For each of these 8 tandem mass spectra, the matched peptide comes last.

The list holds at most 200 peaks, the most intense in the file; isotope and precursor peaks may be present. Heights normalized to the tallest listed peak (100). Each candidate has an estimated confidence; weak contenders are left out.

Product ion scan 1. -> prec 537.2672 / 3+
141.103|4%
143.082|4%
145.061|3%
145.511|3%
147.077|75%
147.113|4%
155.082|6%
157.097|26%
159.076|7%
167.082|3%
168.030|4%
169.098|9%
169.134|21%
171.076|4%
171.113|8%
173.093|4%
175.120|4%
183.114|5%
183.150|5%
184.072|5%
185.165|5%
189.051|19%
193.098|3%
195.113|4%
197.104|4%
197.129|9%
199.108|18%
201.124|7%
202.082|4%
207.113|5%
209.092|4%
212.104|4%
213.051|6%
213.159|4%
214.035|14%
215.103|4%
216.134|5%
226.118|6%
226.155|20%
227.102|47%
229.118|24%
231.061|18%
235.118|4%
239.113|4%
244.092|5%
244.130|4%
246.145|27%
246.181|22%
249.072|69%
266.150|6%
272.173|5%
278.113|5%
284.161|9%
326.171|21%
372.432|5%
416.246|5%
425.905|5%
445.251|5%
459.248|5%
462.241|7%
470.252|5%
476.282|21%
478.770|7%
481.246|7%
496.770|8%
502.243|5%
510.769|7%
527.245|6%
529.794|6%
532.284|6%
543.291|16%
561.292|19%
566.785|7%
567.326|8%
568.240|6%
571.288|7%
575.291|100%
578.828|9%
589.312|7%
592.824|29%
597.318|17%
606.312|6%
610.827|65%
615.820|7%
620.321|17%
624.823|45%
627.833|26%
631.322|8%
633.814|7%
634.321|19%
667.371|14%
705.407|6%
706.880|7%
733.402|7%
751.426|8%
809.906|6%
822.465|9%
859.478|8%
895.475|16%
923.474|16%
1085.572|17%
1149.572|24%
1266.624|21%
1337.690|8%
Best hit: VGTKRYM(ox)APEVLDD (very high)
Mods: oxidation on M7; Explained intensity: 28%; Bond coverage: 7 of 13
Explained peaks:
b2 157.097
y2-H2O 231.061
y2 249.072
PEV internal 326.171
b8 2+ 462.241
b9 2+ 510.769
b10 2+ 575.291
b11-H2O 2+ 615.820
b11 2+ 624.823
b6 705.407
b8-CH4SO 859.478
b8 923.474
b10-CH4SO 1085.572
b10 1149.572

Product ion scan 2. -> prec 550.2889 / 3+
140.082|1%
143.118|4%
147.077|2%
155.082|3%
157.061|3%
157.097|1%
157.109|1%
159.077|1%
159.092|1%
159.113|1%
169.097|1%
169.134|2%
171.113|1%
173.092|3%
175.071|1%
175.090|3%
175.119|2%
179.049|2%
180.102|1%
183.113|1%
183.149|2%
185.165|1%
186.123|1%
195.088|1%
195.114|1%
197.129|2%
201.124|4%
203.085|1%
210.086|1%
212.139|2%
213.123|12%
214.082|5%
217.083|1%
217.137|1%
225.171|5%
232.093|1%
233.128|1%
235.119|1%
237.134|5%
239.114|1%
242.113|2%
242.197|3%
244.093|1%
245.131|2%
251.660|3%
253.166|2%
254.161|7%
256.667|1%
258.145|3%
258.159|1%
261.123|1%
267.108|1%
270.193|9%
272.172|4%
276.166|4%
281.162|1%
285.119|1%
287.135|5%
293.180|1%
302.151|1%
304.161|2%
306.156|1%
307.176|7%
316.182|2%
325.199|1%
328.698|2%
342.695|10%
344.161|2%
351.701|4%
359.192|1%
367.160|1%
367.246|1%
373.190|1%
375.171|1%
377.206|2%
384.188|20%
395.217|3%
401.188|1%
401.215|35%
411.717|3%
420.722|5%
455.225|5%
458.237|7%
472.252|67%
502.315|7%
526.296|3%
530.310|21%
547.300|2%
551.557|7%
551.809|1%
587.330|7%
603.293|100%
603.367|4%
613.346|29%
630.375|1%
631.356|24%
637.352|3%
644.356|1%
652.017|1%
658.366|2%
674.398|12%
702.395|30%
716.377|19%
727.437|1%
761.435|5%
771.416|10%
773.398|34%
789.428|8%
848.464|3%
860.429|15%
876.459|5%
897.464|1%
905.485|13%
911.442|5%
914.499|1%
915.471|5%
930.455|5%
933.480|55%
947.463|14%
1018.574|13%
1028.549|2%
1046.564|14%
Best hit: RLPYTASSGLMAPRE (very high)
Mods: none; Explained intensity: 84%; Bond coverage: 12 of 14
Explained peaks:
GL-CO internal 143.118
SS-CO internal 147.077
TA-H2O internal 155.082
SS-H2O internal 157.061
AS internal 159.077
AP internal 169.097
GL internal 171.113
TA internal 173.092
SS internal 175.071
MA-CO internal 175.090
b3-H2O 2+ 175.119
MA internal 203.085
SSG-H2O internal 214.082
LM-CO internal 217.137
SSG internal 232.093
PY-CO internal 233.128
a2 242.197
LM internal 245.131
b2-NH3 253.166
PR internal 254.161
SGL internal 258.145
PY internal 261.123
b2 270.193
y2-NH3 287.135
y5 2+ 302.151
y2 304.161
b5-H2O 2+ 307.176
b5 2+ 316.182
APR internal 325.199
b6-H2O 2+ 342.695
b6 2+ 351.701
b3 367.246
GLMA internal 373.190
y3-NH3 384.188
b7 2+ 395.217
y3 401.215
y4-NH3 455.225
b9-H2O 2+ 458.237
y4 472.252
a4 502.315
b4 530.310
y5 603.293
b5-H2O 613.346
b5 631.356
a6 674.398
b6 702.395
y6 716.377
a7 761.435
b7-H2O 771.416
y7 773.398
b7 789.428
a8 848.464
y8 860.429
b8 876.459
a9 905.485
b9-H2O 915.471
b9 933.480
y9 947.463
a10 1018.574
b10-H2O 1028.549
b10 1046.564

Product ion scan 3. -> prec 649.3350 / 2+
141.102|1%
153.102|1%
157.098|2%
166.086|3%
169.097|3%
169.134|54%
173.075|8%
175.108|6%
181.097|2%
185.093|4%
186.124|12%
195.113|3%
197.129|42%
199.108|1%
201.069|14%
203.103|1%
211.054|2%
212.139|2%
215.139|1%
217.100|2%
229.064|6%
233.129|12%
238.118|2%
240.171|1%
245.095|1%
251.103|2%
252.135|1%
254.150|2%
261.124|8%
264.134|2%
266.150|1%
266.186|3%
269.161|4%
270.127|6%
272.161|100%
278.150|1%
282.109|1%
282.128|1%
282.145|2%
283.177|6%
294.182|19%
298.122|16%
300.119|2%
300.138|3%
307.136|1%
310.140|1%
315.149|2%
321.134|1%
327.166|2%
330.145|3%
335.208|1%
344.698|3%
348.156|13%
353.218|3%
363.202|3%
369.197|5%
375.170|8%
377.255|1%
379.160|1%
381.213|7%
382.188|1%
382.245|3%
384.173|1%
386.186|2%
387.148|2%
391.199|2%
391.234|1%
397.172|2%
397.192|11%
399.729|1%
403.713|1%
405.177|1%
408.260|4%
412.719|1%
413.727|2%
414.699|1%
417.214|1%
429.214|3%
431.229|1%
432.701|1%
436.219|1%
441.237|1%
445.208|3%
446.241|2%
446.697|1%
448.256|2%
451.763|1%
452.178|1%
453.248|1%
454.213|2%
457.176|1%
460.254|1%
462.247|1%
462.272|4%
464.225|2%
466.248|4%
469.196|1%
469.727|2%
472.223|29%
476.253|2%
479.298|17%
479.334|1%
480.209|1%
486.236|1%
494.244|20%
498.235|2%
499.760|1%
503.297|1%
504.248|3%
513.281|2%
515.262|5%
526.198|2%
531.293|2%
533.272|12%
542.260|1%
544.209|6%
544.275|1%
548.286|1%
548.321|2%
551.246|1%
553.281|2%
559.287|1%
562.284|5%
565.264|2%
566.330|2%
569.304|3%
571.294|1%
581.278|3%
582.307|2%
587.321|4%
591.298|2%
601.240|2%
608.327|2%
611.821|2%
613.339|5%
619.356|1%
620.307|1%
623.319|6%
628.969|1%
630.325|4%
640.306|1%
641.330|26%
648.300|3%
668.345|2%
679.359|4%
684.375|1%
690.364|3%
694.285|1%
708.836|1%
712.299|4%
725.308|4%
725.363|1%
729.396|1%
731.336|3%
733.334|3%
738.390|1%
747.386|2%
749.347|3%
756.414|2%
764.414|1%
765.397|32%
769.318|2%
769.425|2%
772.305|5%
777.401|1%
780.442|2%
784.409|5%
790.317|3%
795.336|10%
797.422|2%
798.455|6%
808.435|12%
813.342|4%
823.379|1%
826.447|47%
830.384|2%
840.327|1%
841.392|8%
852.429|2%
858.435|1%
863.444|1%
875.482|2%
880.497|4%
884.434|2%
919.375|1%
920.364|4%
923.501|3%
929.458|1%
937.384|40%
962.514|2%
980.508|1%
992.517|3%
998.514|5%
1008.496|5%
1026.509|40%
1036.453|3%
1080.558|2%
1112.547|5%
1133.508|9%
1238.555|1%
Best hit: GKPYSPPVPC(cam)PV (very high)
Mods: carbamidomethylation on C10; Explained intensity: 33%; Bond coverage: 9 of 11
Explained peaks:
b2-NH3 169.097
b2 186.124
y2-H2O 197.129
y2 215.139
SPP-H2O internal 264.134
b3-NH3 266.150
SPP internal 282.145
b3 283.177
PPV internal 294.182
PYS-H2O internal 330.145
PYS internal 348.156
y3 375.170
SPPV internal 381.213
PPVP internal 391.234
b8 2+ 413.727
b4-NH3 429.214
PYSP internal 445.208
b4 446.241
b9-H2O 2+ 453.248
y4-H2O 454.213
y4 472.223
KPYS internal 476.253
b5-H2O 515.262
b5 533.272
PYSPP internal 542.260
y5 571.294
y11-H2O 2+ 611.821
b6 630.325
PYSPPV internal 641.330
y6 668.345
y7 765.397
a8 798.455
b8-H2O 808.435
b8 826.447
y8 852.429
b9 923.501
y10 1112.547

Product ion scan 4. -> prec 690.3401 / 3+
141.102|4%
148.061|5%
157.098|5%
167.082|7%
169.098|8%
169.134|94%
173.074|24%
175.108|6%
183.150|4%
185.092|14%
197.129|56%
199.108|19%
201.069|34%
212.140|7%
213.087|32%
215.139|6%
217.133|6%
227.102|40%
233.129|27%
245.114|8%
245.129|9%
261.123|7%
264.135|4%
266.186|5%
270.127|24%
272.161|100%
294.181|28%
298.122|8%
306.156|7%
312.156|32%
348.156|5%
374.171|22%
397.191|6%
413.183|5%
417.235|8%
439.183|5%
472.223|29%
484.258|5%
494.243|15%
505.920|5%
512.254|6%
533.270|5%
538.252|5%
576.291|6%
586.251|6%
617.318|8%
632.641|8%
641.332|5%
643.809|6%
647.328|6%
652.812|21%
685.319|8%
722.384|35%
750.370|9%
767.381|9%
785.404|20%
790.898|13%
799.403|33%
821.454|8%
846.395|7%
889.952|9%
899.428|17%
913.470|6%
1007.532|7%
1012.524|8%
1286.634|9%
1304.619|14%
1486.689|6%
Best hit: VPDPEFSGKPYSPPVPC(cam)PV (high)
Mods: carbamidomethylation on C17; Explained intensity: 36%; Bond coverage: 7 of 18
Explained peaks:
a2 169.134
b2 197.129
y2 215.139
PPV internal 294.181
b3 312.156
PYS internal 348.156
PEF internal 374.171
PDPE internal 439.183
y4 472.223
b5 538.252
PDPEF internal 586.251
PYSPPV internal 641.332
b12-H2O 2+ 643.809
b12 2+ 652.812
b6 685.319
b15 2+ 799.403
b12 1304.619

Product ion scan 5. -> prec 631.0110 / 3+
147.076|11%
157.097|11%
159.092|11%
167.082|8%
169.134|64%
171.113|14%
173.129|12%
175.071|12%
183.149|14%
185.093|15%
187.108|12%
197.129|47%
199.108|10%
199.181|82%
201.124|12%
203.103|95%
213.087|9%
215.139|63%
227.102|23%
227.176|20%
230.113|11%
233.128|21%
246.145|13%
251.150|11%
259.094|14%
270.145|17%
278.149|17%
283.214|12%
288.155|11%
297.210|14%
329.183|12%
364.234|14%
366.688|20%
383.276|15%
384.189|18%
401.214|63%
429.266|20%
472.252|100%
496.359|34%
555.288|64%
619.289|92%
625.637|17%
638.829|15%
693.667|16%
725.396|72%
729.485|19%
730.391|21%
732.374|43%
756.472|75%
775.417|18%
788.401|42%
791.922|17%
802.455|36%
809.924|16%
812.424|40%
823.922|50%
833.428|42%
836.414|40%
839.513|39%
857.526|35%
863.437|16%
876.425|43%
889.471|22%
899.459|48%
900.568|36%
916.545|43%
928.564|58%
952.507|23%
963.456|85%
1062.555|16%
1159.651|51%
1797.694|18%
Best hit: LIRLPYTASSGLM(ox)APRE (very high)
Mods: oxidation on M13; Explained intensity: 57%; Bond coverage: 13 of 16
Explained peaks:
SS-CO internal 147.076
GL internal 171.113
SS internal 175.071
a2 199.181
b2 227.176
b5 2+ 297.210
y6 2+ 366.688
b3 383.276
y3-NH3 384.189
y3 401.214
b7 2+ 429.266
y4 472.252
b4 496.359
y5-CH4SO 555.288
y5 619.289
y7-CH4SO 725.396
y6 732.374
b6 756.472
y8-CH4SO 812.424
y15-H2O 2+ 823.922
b7-H2O 839.513
b7 857.526
y8 876.425
y16 2+ 889.471
y9-CH4SO 899.459
a8 900.568
b8 928.564
y9 963.456
b11 1159.651

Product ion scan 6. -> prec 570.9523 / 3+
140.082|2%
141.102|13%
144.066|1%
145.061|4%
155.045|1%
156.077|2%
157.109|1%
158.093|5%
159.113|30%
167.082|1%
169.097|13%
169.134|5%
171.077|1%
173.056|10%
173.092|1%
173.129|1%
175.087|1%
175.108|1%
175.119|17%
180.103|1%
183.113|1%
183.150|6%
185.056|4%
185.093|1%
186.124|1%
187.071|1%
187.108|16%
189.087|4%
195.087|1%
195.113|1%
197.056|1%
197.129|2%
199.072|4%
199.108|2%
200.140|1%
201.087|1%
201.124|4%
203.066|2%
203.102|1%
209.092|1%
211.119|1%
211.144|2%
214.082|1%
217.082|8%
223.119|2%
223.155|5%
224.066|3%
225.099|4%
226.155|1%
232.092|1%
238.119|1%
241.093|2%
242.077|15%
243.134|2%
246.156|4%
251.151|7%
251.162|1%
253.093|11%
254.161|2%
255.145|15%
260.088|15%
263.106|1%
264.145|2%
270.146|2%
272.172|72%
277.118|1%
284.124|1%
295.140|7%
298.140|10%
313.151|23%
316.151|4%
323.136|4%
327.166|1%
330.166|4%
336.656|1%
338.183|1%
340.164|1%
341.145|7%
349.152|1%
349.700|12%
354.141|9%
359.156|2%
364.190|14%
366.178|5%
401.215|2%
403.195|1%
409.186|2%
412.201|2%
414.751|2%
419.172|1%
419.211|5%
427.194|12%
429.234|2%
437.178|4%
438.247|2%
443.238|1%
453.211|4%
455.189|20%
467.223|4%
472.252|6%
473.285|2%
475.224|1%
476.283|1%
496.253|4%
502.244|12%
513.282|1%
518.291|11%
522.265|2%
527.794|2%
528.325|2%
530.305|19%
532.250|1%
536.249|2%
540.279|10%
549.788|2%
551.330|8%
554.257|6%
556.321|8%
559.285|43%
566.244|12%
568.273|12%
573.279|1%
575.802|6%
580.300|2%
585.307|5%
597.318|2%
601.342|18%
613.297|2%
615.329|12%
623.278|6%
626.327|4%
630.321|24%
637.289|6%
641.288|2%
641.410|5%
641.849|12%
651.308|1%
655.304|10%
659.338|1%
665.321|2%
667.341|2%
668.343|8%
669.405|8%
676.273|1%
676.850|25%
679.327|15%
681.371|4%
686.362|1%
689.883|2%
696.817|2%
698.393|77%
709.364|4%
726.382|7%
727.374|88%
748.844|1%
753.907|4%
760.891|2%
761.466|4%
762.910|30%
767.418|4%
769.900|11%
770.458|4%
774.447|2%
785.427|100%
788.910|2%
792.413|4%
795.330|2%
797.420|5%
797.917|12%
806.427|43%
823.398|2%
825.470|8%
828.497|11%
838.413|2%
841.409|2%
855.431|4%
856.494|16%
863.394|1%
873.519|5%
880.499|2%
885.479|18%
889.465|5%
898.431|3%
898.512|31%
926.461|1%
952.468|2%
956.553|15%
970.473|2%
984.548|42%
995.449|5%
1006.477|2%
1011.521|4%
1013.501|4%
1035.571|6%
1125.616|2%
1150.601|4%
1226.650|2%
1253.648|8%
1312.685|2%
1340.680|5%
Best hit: GDSVTTDHISPAGNIAR (very high)
Mods: none; Explained intensity: 34%; Bond coverage: 14 of 16
Explained peaks:
a2 145.061
b2-H2O 155.045
y1-H2O 157.109
y1-NH3 158.093
b2 173.056
y1 175.119
a3 232.092
b3-H2O 242.077
y2 246.156
b3 260.088
SPAG internal 313.151
HIS internal 338.183
PAGN internal 340.164
b4-H2O 341.145
y7 2+ 349.700
TDH internal 354.141
b4 359.156
DHI internal 366.178
DHIS internal 453.211
TTDH internal 455.189
TDHI internal 467.223
y4 473.285
y5-NH3 513.282
y10 2+ 518.291
y5 530.305
y11 2+ 575.802
y6 601.342
y12 2+ 626.327
y13-NH3 2+ 668.343
b7 676.273
y13 2+ 676.850
y7-NH3 681.371
y7 698.393
y14 2+ 726.382
y15-H2O 2+ 760.891
y8-H2O 767.418
y15 2+ 769.900
y8 785.427
b8-H2O 795.330
y9-H2O 880.499
y9 898.512
b10-H2O 995.449
y10 1035.571
y11 1150.601

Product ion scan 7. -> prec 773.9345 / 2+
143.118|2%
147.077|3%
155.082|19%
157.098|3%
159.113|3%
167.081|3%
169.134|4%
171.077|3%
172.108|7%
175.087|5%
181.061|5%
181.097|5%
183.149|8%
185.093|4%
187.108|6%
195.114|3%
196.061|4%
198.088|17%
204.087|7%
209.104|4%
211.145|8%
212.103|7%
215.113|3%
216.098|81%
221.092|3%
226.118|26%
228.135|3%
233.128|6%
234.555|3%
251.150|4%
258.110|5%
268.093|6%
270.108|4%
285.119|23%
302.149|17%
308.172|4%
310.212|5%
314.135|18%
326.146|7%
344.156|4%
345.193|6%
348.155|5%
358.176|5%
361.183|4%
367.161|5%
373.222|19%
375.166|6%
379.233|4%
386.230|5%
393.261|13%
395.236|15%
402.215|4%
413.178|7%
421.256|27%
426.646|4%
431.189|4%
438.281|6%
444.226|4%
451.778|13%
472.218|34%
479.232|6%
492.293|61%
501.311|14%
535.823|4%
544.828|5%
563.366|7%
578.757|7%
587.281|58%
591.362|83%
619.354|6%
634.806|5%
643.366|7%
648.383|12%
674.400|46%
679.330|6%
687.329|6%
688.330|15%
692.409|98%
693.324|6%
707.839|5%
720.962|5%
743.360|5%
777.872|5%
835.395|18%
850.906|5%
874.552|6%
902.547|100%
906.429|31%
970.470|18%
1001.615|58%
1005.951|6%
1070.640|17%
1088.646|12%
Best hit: AVIHAVTPLVSQSQP (very high)
Mods: none; Explained intensity: 62%; Bond coverage: 8 of 14
Explained peaks:
a2 143.118
VS-CO internal 159.113
PL-CO internal 183.149
VS internal 187.108
SQ-H2O internal 198.088
HA internal 209.104
PL internal 211.145
SQ internal 216.098
y2-H2O 226.118
IH internal 251.150
HAV internal 308.172
PLV internal 310.212
y3-NH3 314.135
QSQ-H2O internal 326.146
QSQ internal 344.156
b8-H2O 2+ 386.230
a4 393.261
b8 2+ 395.236
b4 421.256
SQSQ internal 431.189
b9 2+ 451.778
b5 492.293
b10 2+ 501.311
b11-H2O 2+ 535.823
b11 2+ 544.828
a6 563.366
b6 591.362
b13-H2O 2+ 643.366
b7-H2O 674.400
b7 692.409
a9 874.552
b9 902.547
b10 1001.615
b11-H2O 1070.640
b11 1088.646

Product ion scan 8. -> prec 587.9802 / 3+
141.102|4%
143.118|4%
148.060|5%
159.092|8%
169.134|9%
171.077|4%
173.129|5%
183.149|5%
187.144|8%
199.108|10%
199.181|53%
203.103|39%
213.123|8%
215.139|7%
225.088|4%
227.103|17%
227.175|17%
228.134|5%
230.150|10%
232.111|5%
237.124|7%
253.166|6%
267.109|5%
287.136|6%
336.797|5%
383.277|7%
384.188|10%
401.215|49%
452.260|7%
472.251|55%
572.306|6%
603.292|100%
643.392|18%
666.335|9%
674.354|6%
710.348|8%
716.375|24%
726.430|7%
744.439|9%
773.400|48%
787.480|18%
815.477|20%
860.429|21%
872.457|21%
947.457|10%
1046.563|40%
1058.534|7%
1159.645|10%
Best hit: IRLPYTASSGLMAPRE (very high)
Mods: none; Explained intensity: 60%; Bond coverage: 11 of 15
Explained peaks:
y1 148.060
b2-NH3 253.166
y2-NH3 287.136
b3 383.277
y3-NH3 384.188
y3 401.215
y4 472.251
y5 603.292
b5 643.392
y6 716.375
b6-H2O 726.430
b6 744.439
y7 773.400
a7 787.480
b7 815.477
y8 860.429
y9 947.457
b10 1046.563
b11 1159.645

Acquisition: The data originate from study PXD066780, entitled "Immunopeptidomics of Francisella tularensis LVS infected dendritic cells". The study identifies MHC class II peptides from Francisella tularensis presented by mouse bone marrow-derived dendritic cells infected with the LVS strain or its dsbA deletion mutant, with lipopolysaccharide-stimulated uninfected cells as controls. It also compares the proteomes of in vitro cultured LVS and LVS dsbA mutant bacteria by label-free quantitation. No protease digestion was performed before the peptides were measured. The experiment used Q Exactive as its mass spectrometer.